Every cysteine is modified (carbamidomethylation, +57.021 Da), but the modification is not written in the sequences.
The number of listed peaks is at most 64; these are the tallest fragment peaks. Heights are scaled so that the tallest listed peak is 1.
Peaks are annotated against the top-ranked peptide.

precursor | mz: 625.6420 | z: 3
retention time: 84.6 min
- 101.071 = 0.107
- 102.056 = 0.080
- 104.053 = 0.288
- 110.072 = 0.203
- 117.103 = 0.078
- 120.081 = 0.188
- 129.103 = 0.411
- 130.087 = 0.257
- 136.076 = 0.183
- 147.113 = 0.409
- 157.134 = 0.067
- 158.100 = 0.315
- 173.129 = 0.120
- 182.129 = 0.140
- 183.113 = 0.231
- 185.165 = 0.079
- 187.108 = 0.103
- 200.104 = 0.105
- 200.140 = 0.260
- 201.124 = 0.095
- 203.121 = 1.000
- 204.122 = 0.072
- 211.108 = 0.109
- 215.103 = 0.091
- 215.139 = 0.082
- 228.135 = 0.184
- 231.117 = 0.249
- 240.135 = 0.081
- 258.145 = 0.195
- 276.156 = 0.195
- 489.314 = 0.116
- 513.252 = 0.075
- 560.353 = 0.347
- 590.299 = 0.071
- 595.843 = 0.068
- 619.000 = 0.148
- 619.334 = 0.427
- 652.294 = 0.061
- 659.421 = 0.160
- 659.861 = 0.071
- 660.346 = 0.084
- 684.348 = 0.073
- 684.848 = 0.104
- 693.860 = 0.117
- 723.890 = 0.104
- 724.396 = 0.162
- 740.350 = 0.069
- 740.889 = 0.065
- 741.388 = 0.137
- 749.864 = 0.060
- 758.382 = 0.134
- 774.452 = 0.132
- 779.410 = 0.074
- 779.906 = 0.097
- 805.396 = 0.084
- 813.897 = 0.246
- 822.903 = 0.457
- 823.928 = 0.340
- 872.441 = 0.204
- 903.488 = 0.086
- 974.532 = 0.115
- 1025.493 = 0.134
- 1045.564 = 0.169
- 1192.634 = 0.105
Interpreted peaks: y1 at 147.113 | y4 at 489.314 | y5 at 560.353 | y6 at 659.421 | y7 at 774.452 | y8 at 903.488 | y9 at 974.532 | y10 at 1045.564 | y11 at 1192.634 | y13(2+) at 693.860 | y14(2+) at 758.382 | y15(2+) at 822.903 | y16(2+) at 872.441 | b2 at 231.117 | y1-18 at 129.103 | y1-17 at 130.087 | y14-17(2+) at 749.864 | y15-18(2+) at 813.897 | a2 at 203.121 | int(DV-28) at 187.108 | int(DV) at 215.103 | int(VAS-18) at 240.135 | int(VAS) at 258.145 | imm. E at 102.056 | imm. M at 104.053 | imm. H at 110.072 | imm. F at 120.081 | a2 13C at 204.122
Plausible peptides:
1) MVEEGHFAAEDVASRVK (0.99)
PTMs: none; Elemental formula: C80H127N23O27S; Error: +2.6 ppm; Intensity explained: 56%; From protein: Spectrin alpha chain, erythrocytic 1 (SPTA1, P02549); Protein positions: 859-875; Neutral mass: 1873.904 Da

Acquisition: This sample is of Homo sapiens origin. Sample conditions: method: Q Exactive, LC-MS/MS. The proteins underwent trypsin digestion. Fragmented by HCD.